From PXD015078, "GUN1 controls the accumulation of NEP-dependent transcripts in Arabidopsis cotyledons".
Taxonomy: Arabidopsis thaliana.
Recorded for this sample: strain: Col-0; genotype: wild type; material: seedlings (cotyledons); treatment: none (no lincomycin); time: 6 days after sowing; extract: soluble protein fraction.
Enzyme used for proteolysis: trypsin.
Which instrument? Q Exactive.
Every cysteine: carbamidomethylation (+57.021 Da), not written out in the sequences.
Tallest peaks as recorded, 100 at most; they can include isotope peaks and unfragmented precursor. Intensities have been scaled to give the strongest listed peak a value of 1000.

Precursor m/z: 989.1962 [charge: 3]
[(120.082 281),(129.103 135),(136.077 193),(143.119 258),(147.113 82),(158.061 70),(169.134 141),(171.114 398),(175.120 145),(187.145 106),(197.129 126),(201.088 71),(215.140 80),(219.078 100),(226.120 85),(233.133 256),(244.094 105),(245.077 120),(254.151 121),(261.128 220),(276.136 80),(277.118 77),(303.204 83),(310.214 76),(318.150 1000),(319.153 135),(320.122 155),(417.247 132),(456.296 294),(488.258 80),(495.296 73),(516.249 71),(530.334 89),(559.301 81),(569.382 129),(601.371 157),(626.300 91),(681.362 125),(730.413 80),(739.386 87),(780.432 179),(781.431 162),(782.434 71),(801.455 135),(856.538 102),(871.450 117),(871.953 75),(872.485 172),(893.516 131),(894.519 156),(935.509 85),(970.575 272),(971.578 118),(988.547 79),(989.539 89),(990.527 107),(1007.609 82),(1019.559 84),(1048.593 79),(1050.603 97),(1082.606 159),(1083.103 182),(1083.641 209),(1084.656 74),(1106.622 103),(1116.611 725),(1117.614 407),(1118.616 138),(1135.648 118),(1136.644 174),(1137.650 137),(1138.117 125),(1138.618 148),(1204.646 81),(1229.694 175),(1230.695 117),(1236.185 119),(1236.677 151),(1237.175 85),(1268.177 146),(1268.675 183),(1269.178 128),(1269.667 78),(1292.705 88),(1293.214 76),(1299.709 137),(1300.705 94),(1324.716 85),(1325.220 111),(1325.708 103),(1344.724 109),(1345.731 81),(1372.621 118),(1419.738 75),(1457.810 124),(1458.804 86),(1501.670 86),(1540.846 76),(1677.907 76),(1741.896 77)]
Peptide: GIM[+15.9949]LGADQPVILHM[+15.9949]LDIPFAAEALNGVK (confidence 99%)
Molecular formula: C133H217N33O39S2
Calculated mass: 2964.5453 Da
Precursor mass error: +7.2 ppm
Matched intensity: 61%
Cleavages seen: 21 of 27
Peak identities: b3 318.150 | y11 1116.611 | y11 iso1 1117.614 | b2 171.114 | immonium F 120.082 | a2 143.119 | internal IM[+15.9949]-CO 233.133 | internal IM[+15.9949] 261.128 | y24++ iso1 1268.675 | y20++ iso1 1083.103 | y12 1229.694 | y9 872.485 | y20++ 1082.606 | y6 601.371 | y21-NH3++ iso1 1138.618 | y24++ 1268.177 | internal PV-CO 169.134 | y11 iso2 1118.616 | y1-H2O 129.103 | b3 iso1 319.153 | y8 801.455 | y4 417.247 | y24++ iso2 1269.178 | internal PV 197.129 | b13++ 681.362 | y21-NH3++ 1138.117 | y14 1457.810 | b3-CH4SO 254.151 | y16++ 871.450 | y12 iso1 1230.695 | y25++ iso1 1325.220 | y13 1344.724 | internal DQ 244.094 | y20-CH4SO++ 1050.603 | y5 530.334 | y14 iso1 1458.804 | internal QP 226.120 | y25++ 1324.716 | y10 1019.559 | y3 303.204 | y1 147.113 | b6 559.301 | y13 iso1 1345.731 | y7 730.413 | b5 488.258 | y16 1741.896 | internal PVI 310.214 | y15-CH4SO 1540.846 | y16-CH4SO 1677.907 | y16++ iso1 871.953 | b6-CH4SO 495.296 | internal AE 201.088 | internal PFAAE 516.249